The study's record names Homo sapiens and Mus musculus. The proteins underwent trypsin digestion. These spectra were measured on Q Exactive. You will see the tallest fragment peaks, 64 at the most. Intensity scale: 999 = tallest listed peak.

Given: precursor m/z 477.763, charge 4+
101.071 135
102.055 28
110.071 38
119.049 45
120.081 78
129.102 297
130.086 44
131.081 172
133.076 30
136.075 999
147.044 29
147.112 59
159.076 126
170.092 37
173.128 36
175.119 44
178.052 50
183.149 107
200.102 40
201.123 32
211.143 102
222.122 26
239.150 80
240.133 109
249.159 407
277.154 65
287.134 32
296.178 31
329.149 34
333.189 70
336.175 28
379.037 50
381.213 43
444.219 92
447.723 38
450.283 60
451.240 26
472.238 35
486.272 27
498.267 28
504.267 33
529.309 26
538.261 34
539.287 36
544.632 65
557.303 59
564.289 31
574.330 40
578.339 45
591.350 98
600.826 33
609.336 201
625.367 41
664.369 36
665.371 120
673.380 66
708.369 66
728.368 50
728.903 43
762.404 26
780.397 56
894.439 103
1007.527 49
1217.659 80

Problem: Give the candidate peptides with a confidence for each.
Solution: YLSAQKPLLNDSQFRK (prob. 99%)

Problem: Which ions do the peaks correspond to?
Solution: Imm-Q (101.071), Imm-F (120.081), y_1-H2O (129.102), y_1-NH3 (130.086), int(SA-CO) (131.081), Imm-Y (136.075), y_1 (147.112), int(SA) (159.076), int(LS-CO) (173.128), int(PL-CO) (183.149), int(AQ) (200.102), int(LS) (201.123), int(PL) (211.143), a_2 (249.159), b_2 (277.154), int(SAQ) (287.134), y_5 2+ (333.189), y_7 2+ (447.723), y_3 (450.283), y_8 2+ (504.267), y_14 3+ (544.632), y_4 (578.339), y_10-NH3 2+ (600.826), y_10 2+ (609.336), y_11-H2O 2+ (664.369), y_5 (665.371), y_11 2+ (673.380), y_12-NH3 2+ (728.903), y_6 (780.397), y_7 (894.439), y_8 (1007.527), y_10 (1217.659)

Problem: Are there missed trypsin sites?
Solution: The count is 1, after R15.

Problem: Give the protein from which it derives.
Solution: Carnitine O-palmitoyltransferase 2, mitochondrial (Cpt2, P52825, Mus musculus), residues 64 to 79.